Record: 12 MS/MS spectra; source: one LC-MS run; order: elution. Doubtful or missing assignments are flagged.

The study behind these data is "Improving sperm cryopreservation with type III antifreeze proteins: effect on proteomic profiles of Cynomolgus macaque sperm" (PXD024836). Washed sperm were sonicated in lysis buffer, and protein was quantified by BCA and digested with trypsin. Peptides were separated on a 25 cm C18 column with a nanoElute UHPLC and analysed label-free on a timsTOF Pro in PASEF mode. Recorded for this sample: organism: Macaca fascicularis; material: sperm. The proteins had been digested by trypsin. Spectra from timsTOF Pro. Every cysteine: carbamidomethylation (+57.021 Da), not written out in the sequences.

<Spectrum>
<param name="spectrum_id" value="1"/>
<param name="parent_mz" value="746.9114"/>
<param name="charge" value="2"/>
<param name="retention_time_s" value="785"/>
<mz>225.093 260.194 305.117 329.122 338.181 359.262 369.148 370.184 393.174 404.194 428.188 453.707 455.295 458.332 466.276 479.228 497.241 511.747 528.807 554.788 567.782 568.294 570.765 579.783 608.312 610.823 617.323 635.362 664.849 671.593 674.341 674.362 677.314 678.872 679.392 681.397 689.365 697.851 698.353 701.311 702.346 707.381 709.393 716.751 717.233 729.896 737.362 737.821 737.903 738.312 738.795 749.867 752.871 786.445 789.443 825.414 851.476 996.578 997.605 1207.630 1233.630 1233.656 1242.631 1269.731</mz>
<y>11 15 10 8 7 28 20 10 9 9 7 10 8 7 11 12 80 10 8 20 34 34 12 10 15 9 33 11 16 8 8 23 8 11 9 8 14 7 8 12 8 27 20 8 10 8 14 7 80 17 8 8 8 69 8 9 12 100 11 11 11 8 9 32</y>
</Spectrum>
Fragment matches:
260.194 → y2+
359.262 → y3+
458.332 → y4+
786.445 → y7+
996.578 → y9+
225.093 → b2+
369.148 → b4+
497.241 → b5+
707.381 → b7+
567.782 → b11++
1233.630 → b12+
617.323 → b12++
479.228 → b5-H2O+
689.365 → b7-H2O+
608.312 → b12-H2O++
664.849 → b13-H2O++
737.903 → precursor-H2O++
329.122 → int PAC
428.188 → int PACV
Plausible peptides:
1. HSSGKPIPACVVLK	0.90
Error: -10.0 ppm; Share of listed intensity explained: 54%; Bonds covered: 7 of 13; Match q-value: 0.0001

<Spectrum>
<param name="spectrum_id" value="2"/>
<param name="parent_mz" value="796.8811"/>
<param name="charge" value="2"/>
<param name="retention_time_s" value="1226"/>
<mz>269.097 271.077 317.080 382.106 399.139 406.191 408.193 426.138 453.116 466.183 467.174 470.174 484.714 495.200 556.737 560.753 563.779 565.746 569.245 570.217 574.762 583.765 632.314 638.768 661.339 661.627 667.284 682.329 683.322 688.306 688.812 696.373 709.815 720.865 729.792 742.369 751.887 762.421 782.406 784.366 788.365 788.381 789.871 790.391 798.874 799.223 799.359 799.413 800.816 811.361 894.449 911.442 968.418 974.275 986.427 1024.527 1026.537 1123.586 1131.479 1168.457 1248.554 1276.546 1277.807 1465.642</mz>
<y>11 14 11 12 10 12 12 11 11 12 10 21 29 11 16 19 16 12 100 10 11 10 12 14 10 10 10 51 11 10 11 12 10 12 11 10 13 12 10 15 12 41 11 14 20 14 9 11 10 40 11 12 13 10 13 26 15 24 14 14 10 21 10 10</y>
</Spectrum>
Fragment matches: none
Plausible peptides: none found

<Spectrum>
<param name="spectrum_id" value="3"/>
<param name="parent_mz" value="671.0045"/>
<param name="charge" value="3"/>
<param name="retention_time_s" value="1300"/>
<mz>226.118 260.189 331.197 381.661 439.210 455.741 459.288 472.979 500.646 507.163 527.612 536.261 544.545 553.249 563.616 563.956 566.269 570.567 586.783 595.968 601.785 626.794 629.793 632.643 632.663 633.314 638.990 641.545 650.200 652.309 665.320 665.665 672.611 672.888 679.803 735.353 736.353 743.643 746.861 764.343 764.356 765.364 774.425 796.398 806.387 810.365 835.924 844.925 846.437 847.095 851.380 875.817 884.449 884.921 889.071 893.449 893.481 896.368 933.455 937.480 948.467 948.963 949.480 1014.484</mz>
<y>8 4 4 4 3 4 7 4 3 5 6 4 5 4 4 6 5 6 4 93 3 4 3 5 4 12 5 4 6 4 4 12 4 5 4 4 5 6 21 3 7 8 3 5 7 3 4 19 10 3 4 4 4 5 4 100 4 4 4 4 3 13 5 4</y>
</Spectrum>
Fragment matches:
459.288 → y5+
746.861 → y14++
796.398 → y15++
844.925 → y16++
563.616 → y16+++
893.449 → y17++
595.968 → y17+++
226.118 → b2+
835.924 → y16-H2O++
884.449 → y17-H2O++
948.467 → y18-H2O++
948.963 → y18-NH3++
Plausible peptides:
1. PQPPVPRPEHCEGAAAGLK	0.90
Error: -9.4 ppm; Share of listed intensity explained: 53%; Bonds covered: 5 of 18; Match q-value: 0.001

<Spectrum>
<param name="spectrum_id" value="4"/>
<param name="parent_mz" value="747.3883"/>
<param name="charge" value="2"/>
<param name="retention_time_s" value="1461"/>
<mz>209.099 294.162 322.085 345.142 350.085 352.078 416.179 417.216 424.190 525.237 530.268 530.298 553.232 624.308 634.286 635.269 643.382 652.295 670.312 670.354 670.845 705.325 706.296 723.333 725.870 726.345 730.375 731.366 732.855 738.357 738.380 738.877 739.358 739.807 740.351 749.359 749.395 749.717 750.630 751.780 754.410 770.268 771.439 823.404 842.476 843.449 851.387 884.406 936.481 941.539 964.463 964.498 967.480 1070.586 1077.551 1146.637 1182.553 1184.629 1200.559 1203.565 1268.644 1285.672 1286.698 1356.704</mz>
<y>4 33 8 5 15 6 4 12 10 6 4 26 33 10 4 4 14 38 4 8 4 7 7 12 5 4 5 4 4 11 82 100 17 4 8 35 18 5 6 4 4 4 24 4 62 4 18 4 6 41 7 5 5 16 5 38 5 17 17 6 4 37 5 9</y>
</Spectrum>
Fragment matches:
417.216 → y4+
530.298 → y5+
643.382 → y6+
771.439 → y7+
842.476 → y8+
941.539 → y9+
1070.586 → y10+
1184.629 → y11+
1285.672 → y12+
1356.704 → y13+
209.099 → b2+
424.190 → b4+
553.232 → b5+
652.295 → b6+
723.333 → b7+
851.387 → b8+
964.463 → b9+
1077.551 → b10+
754.410 → y7-NH3+
1268.644 → y12-NH3+
670.354 → y13-NH3++
634.286 → b6-H2O+
635.269 → b6-NH3+
705.325 → b7-H2O+
525.237 → a5+
624.308 → a6+
936.481 → a9+
738.380 → precursor-H2O++
738.877 → precursor-NH3++
Plausible peptides:
1. HATNEVAQLIQGGR	0.99
Error: -8.4 ppm; Share of listed intensity explained: 66%; Bonds covered: 10 of 13; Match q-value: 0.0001

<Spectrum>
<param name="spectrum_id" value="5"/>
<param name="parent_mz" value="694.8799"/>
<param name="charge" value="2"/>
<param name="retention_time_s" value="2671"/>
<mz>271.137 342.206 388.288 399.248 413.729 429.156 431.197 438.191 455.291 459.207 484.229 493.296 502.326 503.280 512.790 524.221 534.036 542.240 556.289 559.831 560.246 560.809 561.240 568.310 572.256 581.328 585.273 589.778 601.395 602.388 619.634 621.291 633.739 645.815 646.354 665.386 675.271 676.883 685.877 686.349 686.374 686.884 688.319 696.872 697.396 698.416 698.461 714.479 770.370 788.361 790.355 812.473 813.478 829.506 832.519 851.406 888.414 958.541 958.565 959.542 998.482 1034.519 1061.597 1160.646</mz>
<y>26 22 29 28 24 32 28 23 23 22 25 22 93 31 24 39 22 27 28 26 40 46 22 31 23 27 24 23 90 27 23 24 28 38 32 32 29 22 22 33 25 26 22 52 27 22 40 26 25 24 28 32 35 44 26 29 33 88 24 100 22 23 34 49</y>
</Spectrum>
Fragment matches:
502.326 → y4+
601.395 → y5+
714.479 → y6+
829.506 → y7+
958.565 → y8+
1160.646 → y10+
560.246 → b5+
675.271 → b6+
788.361 → b7+
812.473 → y7-NH3+
542.240 → b5-H2O+
770.370 → b7-H2O+
556.289 → b10-H2O++
685.877 → precursor-H2O++
686.374 → precursor-NH3++
455.291 → int LVAK(+43.01)
Plausible peptides:
1. VETTEDLVAK(+43.01)LK	0.60
2. VETTEDLVAKLK(+43.01)	0.30
Localization is not certain.

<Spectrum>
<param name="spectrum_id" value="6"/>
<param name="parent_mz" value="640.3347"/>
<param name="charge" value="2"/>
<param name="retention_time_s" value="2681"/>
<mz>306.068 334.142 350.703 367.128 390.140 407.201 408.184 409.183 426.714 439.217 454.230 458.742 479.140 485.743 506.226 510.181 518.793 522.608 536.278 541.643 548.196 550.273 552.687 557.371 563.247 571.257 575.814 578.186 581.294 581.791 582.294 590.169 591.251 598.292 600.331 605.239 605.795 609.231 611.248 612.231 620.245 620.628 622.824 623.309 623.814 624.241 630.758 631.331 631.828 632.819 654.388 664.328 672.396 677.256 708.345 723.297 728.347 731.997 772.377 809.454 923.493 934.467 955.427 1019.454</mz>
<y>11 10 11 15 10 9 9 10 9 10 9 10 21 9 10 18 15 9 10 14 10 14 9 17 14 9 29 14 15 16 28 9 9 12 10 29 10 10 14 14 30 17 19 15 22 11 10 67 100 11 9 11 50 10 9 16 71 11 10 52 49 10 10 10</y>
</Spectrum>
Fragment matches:
557.371 → y5+
672.396 → y6+
809.454 → y7+
923.493 → y8+
518.793 → y9++
575.814 → y10++
723.297 → b6+
654.388 → y6-H2O+
591.251 → b5-NH3+
631.331 → precursor-H2O++
631.828 → precursor-H2O++ 13C
Plausible peptides:
1. ENLNHDAIVVR	0.99
Error: -10.3 ppm; Share of listed intensity explained: 36%; Bonds covered: 6 of 10; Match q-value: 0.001

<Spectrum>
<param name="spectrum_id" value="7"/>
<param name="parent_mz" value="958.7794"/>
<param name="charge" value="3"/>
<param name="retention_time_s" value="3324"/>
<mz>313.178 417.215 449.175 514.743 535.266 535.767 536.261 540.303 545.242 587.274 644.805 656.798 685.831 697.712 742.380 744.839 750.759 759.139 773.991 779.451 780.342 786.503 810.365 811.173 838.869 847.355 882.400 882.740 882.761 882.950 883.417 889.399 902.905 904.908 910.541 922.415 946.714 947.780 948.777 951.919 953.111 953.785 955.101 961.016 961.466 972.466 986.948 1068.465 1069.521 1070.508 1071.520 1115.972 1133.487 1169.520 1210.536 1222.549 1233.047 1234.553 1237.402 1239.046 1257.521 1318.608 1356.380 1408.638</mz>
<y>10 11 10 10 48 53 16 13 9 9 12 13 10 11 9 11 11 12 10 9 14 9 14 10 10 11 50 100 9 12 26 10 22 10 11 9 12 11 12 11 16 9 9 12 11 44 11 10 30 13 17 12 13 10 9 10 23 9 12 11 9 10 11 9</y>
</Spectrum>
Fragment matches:
417.215 → y3+
972.466 → y8+
1069.521 → y9+
535.266 → y9++
1210.536 → y20++
902.905 → b15++
535.767 → y9++ 13C
Plausible peptides:
1. IDPQTGEIYHTTFDWPPESEIQNR via the M+1 peak	0.60
2. other	0.40

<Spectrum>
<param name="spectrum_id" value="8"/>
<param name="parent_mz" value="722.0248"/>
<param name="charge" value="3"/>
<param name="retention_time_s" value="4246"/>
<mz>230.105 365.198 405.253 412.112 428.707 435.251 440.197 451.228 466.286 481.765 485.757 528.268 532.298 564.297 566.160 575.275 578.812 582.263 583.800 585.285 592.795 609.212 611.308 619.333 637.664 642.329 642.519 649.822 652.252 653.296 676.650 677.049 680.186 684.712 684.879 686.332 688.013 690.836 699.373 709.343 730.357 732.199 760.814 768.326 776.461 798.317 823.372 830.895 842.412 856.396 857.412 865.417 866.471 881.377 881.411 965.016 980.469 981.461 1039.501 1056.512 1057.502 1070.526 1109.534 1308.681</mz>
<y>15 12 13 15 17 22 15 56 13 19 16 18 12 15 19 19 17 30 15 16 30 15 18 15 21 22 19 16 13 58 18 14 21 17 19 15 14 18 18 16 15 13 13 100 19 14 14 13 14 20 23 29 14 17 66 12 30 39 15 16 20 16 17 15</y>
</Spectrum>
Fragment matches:
451.228 → y3+
582.263 → y4+
653.296 → y5+
768.326 → y6+
881.411 → y7+
980.469 → y8+
1308.681 → y11+
856.396 → b7+
428.707 → b7++
1056.512 → b9+
592.795 → b10++
642.329 → b11++
857.412 → b15++
1039.501 → b9-NH3+
583.800 → b10-H2O++
Plausible peptides:
1. KNLDQEQLSQVLDAMFER	0.90
Error: -4.8 ppm; Share of listed intensity explained: 38%; Bonds covered: 8 of 17; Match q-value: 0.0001

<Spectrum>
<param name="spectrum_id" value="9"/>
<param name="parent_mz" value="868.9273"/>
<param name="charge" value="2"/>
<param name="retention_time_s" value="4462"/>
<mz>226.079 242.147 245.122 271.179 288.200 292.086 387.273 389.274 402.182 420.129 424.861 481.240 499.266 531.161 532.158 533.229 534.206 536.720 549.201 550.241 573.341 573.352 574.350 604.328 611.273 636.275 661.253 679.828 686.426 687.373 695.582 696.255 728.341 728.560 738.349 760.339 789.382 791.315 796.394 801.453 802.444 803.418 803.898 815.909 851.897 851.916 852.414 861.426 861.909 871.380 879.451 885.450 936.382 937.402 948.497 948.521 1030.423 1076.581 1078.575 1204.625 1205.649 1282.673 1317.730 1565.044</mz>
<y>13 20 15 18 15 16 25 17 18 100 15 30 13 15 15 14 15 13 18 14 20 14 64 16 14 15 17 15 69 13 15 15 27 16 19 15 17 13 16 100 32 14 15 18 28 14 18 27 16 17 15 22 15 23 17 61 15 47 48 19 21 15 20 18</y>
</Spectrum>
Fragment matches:
288.200 → y2+
387.273 → y3+
573.352 → y4+
686.426 → y5+
801.453 → y6+
948.521 → y7+
1076.581 → y8+
1204.625 → y9+
1317.730 → y10+
803.418 → y12++
420.129 → b3+
533.229 → b4+
936.382 → b7+
271.179 → y2-NH3+
Plausible peptides:
1. MCQLQQFDLWVLR	0.99
Error: -7.9 ppm; Share of listed intensity explained: 36%; Bonds covered: 10 of 12; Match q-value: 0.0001

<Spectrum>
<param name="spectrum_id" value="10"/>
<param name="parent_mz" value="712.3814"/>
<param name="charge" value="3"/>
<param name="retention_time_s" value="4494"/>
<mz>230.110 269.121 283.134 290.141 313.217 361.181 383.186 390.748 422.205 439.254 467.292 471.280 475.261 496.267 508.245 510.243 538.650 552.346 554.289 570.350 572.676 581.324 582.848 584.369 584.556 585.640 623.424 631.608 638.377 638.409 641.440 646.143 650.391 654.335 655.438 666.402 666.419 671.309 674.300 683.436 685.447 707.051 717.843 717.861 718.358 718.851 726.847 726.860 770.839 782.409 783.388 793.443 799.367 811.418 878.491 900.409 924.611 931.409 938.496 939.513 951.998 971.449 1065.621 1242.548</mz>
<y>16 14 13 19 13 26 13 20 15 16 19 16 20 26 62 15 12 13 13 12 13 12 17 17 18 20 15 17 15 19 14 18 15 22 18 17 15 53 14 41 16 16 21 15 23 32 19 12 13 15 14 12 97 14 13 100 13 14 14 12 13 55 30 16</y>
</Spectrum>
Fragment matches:
290.141 → y2+
361.181 → y3+
508.245 → y4+
671.309 → y5+
799.367 → y6+
900.409 → y7+
971.449 → y8+
1242.548 → y11+
726.860 → y13++
783.388 → y14++
570.350 → b5+
683.436 → b6+
390.748 → b7++
1065.621 → b10+
582.848 → b11++
717.843 → y13-H2O++
552.346 → b5-H2O+
666.419 → b6-NH3+
467.292 → b9-NH3++
230.110 → int TQ
383.186 → int PIGD
Plausible peptides:
1. VVLSK(+43.01)LPIGDVATQYFADR	0.85
2. other	0.15
Error: -9.3 ppm; Share of listed intensity explained: 49%; Bonds covered: 12 of 18

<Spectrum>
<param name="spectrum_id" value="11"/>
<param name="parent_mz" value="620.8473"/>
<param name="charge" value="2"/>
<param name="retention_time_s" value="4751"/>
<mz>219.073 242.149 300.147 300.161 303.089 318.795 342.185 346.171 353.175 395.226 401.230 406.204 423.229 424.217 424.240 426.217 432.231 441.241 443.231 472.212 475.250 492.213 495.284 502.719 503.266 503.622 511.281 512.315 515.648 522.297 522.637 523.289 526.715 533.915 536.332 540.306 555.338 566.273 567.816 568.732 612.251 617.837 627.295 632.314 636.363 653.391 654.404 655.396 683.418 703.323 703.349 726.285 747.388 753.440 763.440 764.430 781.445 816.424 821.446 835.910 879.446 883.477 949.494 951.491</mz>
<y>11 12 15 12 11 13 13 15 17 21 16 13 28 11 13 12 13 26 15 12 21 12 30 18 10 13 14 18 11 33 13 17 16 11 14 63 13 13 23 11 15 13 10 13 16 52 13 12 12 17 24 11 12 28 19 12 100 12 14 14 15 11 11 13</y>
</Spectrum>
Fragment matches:
242.149 → b2+
441.241 → b4+
540.306 → b5+
653.391 → b6+
781.445 → b7+
353.175 → b3-NH3+
423.229 → b4-H2O+
424.217 → b4-NH3+
522.297 → b5-H2O+
523.289 → b5-NH3+
636.363 → b6-NH3+
763.440 → b7-H2O+
764.430 → b7-NH3+
512.315 → a5+
Plausible peptides:
1. QLQAVLQWIAA	0.98
Error: -14.1 ppm; Share of listed intensity explained: 37%; Bonds covered: 5 of 10; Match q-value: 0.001

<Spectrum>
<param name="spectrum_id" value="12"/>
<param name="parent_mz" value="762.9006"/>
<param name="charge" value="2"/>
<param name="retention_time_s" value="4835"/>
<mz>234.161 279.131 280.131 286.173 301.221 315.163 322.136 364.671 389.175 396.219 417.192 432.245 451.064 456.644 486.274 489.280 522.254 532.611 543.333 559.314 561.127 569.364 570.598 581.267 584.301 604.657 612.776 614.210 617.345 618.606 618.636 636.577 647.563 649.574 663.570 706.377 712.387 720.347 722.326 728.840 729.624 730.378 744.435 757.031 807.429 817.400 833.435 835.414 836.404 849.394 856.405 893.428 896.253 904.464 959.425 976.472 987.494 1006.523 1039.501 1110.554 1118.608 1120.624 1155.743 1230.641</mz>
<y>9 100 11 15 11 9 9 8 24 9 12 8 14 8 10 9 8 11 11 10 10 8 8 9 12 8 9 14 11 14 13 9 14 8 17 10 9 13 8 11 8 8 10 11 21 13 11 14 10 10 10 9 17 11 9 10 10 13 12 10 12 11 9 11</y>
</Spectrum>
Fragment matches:
279.131 → y2+
1039.501 → y9+
286.173 → b3+
835.414 → b8+
1118.608 → b11+
817.400 → b8-H2O+
396.219 → int GLQP
Plausible peptides:
1. TALLSDSFLGLQPY	0.75
2. other	0.25